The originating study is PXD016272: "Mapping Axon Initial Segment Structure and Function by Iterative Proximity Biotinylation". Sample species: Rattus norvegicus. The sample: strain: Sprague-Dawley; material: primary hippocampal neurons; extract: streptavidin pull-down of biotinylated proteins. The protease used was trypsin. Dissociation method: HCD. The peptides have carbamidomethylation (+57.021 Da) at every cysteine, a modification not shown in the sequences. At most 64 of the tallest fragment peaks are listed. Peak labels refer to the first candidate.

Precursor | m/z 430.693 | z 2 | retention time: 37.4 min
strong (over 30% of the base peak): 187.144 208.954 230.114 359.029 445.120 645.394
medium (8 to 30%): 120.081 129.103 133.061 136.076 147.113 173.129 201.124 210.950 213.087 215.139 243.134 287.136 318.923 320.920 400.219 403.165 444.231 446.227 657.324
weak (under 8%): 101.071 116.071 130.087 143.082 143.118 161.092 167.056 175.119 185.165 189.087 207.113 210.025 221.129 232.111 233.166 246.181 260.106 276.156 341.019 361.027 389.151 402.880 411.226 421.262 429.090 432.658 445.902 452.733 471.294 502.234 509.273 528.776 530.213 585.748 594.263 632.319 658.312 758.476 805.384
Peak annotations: 133.061 = y1; 213.087 = y2-NH3; 215.139 = a2; 230.114 = y2; 243.134 = b2; 403.165 = b3; 502.234 = b4
Possible identities: {"LECVEPN": 0.80, "none of these": 0.20}
Measured neutral mass: 859.371 Da